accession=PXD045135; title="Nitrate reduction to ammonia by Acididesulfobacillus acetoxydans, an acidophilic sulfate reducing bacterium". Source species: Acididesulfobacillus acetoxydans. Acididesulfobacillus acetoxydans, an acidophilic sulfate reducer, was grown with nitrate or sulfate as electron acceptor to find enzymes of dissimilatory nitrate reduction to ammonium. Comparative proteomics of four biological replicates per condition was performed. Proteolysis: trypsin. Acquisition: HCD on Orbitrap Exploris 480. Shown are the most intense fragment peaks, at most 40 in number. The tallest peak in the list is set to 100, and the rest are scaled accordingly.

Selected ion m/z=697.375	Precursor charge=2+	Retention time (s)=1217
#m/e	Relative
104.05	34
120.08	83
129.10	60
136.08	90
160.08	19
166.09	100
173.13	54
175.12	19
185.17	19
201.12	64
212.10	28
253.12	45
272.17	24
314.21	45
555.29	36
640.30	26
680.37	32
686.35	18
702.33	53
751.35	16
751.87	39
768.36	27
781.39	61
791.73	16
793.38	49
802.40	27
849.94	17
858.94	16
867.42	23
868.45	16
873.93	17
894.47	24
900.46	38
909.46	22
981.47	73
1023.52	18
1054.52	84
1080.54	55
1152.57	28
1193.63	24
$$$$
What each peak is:
y1-H2O	129.10
immonium Y	136.08
a2	173.13
b2	201.12
b3	314.21
y5	640.30
y6	768.36
y7	867.42
y8	981.47
y9	1080.54
y10	1193.63
Sequence: SIIVNVQSQDYK (99%)
Elemental formula: C61H100N16O21; Theoretical neutral mass: 1392.7249 Da; Explained intensity: 35%; Backbone bonds with an ion: 6 of 11; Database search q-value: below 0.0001; Protein: DUF2889 domain-containing protein (DEACI_0429, A0A8S0X357); Protein positions: 7-18; Taxon: Acididesulfobacillus acetoxydans; Precursor neutral mass: 1392.735 Da; Order taken from the database: S1-I2, S8-K12